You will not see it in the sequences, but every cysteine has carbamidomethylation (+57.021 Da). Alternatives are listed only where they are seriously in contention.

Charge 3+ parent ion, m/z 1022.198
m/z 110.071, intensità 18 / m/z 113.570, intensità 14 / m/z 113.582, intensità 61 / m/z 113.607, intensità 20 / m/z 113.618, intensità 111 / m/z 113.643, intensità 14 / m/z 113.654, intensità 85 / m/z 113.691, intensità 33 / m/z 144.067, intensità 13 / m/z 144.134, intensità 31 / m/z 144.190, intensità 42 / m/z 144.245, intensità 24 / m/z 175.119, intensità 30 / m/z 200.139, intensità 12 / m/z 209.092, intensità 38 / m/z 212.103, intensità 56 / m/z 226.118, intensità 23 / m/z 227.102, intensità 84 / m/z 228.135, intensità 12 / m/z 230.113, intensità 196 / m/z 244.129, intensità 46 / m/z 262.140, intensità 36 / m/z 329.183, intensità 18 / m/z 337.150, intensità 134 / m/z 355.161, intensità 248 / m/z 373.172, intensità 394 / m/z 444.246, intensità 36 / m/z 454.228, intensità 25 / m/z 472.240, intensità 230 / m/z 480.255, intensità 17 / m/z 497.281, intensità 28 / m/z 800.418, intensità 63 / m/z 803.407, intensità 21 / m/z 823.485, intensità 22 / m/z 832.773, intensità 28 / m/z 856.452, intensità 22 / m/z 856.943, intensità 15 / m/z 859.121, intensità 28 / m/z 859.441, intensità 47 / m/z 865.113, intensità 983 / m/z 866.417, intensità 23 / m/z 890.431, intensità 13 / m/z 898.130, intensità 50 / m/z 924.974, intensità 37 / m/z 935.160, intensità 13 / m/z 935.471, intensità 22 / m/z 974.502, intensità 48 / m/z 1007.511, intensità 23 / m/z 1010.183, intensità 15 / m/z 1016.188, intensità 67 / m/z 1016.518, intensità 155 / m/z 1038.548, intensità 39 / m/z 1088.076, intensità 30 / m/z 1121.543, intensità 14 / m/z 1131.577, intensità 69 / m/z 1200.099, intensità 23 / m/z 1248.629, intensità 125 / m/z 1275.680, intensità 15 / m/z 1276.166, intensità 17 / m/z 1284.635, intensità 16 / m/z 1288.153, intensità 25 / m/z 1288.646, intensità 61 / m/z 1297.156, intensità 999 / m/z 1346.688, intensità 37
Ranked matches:
* [Acetyl]-TTQVPPHSVQVHTTTHRYEAGVVPPGAR - 99%
Calculated monoisotopic mass: 3063.5639 Da
Bond coverage: 14 of 27
Precursor neutral mass: 3063.572 Da
Order taken from the database: T2-Q3, T13-E19, A20-V23, P24-A27
Fragment assignments: {"y1 +R": 175.119, "y5": 497.281, "y9": 823.485, "y16++": 856.452, "y17++ +H": 924.974, "y18++ +V": 974.502, "y19++ +Q": 1038.548, "y20++ +V": 1088.076, "y21++ +S": 1131.577, "y22++ +H": 1200.099, "y23++ +P": 1248.629, "y24++ +P": 1297.156, "y25++ +V": 1346.688, "b1 +[Acetyl]-T": 144.067, "b3 +TQ": 373.172, "b4 +V": 472.240, "b7 +PPH": 803.407, "b8 +S": 890.431, "b19++": 1121.543, "b23++": 1284.635, "y5-NH3": 480.255, "y24-H2O++": 1288.153, "y24-NH3++": 1288.646, "b2-H2O": 227.102, "b3-H2O": 355.161, "b4-H2O": 454.228, "a4": 444.246, "precursor-H2O+++": 1016.188, "precursor-NH3+++": 1016.518, "internal QV-CO": 200.139, "internal TQ-H2O": 212.103, "internal PGA": 226.118, "internal QV": 228.135, "internal TQ": 230.113, "internal TQV": 329.183, "immonium H": 110.071}

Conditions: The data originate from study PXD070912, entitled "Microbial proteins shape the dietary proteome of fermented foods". Experimental condition: material: tempeh; extract: SDS lysate, S-Trap tryptic peptides. Digest: trypsin. Mass spectrometer Orbitrap Exploris 480, fragmentation HCD.